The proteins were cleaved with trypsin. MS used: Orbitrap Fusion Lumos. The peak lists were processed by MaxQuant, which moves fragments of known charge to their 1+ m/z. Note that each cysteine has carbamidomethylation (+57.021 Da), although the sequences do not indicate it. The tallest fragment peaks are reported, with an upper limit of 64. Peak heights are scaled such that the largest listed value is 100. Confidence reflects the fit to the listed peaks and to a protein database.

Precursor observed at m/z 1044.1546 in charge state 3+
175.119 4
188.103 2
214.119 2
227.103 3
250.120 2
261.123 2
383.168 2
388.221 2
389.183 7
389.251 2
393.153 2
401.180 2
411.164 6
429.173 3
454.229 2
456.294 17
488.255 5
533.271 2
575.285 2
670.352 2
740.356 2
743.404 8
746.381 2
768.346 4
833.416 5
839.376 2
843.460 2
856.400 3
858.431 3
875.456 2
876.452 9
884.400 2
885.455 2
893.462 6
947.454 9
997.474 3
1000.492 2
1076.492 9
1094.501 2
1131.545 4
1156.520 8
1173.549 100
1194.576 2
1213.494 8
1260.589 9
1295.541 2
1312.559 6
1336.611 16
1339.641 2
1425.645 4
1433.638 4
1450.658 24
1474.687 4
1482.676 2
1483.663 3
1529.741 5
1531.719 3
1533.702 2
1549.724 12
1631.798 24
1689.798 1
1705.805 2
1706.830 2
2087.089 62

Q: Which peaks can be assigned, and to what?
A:
y1	175.119
y3	389.251
y6	746.381
y7	833.416
y8	947.454
y9	1076.492
y10	1173.549
y11	1336.611
y12	1450.658
y13	1549.724
y15	1705.805
b6	429.173
b9	768.346
b13	1213.494
b14	1312.559
b15	1425.645
b16	1482.676
y10-NH3	1156.520
y12-NH3	1433.638
y13-H2O	1531.719
b6-H2O	411.164
b14-NH3	1295.541
a6	401.180
a9	740.356
int VN	214.119
int PE	227.103
int YP	261.123
int PEIN	454.229

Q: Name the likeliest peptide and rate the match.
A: GGEGGAPEINCNGVIGVVNYPENSNNETLR
Assignment confidence: 0.99

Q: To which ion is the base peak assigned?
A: Ion: y10. m/z: 1173.549. Corresponds to the last 10 residues (PENSNNETLR), charge 1+.